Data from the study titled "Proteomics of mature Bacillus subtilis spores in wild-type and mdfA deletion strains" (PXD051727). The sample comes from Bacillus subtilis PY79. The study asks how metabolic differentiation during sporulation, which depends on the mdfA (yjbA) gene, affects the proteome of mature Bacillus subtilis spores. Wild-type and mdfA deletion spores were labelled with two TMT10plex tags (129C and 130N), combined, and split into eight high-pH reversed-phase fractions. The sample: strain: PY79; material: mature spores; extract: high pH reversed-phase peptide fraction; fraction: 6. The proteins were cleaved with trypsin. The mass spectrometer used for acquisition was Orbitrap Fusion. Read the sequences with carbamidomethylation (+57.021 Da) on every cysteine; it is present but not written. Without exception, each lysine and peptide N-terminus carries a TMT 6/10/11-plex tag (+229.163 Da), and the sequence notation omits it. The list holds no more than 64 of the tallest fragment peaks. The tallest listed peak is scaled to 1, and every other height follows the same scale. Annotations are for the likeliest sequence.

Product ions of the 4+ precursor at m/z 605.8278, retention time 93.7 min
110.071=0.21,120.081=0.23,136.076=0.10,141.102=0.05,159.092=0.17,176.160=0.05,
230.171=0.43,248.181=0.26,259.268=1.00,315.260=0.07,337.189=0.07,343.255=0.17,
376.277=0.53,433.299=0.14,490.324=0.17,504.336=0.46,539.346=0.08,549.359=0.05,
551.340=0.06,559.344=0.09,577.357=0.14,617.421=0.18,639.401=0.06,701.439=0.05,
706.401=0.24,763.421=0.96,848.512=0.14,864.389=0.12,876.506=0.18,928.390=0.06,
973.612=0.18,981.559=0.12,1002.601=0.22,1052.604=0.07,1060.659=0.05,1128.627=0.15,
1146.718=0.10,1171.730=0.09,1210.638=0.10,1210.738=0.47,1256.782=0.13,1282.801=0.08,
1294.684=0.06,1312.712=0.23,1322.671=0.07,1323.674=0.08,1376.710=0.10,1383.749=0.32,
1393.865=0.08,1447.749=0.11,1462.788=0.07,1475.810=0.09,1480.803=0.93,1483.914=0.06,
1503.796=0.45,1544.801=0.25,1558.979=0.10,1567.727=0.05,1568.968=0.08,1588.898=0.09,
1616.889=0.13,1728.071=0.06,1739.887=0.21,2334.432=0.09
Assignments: 376.28 = y1, 504.34 = y2, 617.42 = y3, 981.56 = y7, 1128.63 = y8, 1376.71 = y10, 1447.75 = y11, 1544.80 = y12, 343.26 = b1, 490.32 = b2, 577.36 = b3, 706.40 = b4, 763.42 = b5, 876.51 = b6, 1312.71 = y10-CH4SO, 1383.75 = y11-CH4SO, 1480.80 = y12-CH4SO, 559.34 = b3-H2O, 1739.89 = b15-CH4SO, 315.26 = a1, 549.36 = a3, 848.51 = a6, 120.08 = F immonium, 230.17 = whole tag
Likeliest peptide: IFSEGLPATM(+15.99)FGVADIQK plus a sodium ion in place of a proton (+21.982 Da), site not determined
Match confidence: 0.90
Source protein: Uncharacterized protein YurT (yurT, O32161); Protein positions: 70-87; Taxon: Bacillus subtilis